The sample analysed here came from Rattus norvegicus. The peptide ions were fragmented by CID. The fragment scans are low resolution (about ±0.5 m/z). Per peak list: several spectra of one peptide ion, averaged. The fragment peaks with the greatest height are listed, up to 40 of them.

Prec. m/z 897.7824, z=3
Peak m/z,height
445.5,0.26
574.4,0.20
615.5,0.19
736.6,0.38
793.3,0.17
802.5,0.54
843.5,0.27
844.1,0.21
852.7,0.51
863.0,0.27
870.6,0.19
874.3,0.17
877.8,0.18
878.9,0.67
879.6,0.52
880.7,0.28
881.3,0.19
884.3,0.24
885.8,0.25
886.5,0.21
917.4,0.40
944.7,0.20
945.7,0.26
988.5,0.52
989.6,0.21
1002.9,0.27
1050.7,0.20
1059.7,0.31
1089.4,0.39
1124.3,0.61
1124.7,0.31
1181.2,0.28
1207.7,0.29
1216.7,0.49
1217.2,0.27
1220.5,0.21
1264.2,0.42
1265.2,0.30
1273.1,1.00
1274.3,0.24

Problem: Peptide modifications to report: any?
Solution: No, nothing to report.

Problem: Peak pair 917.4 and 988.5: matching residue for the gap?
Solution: The gap equals 71.1 and corresponds to alanine (A), which has a residue mass of 71.0.

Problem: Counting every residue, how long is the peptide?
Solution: 25 residues in total.

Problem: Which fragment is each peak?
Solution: 445.5 = y4, 574.4 = y5, 615.5 = b12^2+, 736.6 = b14^2+, 802.5 = y7 or b8, 843.5 = b16-H2O^2+, 852.7 = b16^2+, 917.4 = y8, 945.7 = y17^2+ or b18^2+, 988.5 = y9, 989.6 = y9 iso1, 1002.9 = b19^2+, 1089.4 = y10, 1124.3 = b21^2+, 1181.2 = b22^2+, 1220.5 = y11, 1264.2 = b24-H2O^2+, 1273.1 = b24^2+

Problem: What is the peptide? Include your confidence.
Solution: METRGAGVTLNVLEMTADDLENALK
Est. probability: 0.99

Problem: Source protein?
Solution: UDP-glucuronosyltransferase 1A7 (Ugt1a7, Q64633), residues 402 to 426; the same sequence is also encoded elsewhere (other genes: 6).

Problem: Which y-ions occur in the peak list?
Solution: y4, y5, y8, y9, y10 and y11.

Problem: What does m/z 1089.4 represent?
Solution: The signal at m/z 1089.4 corresponds to y10, namely the last 10 residues (TADDLENALK), charge 1+.

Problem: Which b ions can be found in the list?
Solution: b12, b14, b16, b19, b21, b22 and b24.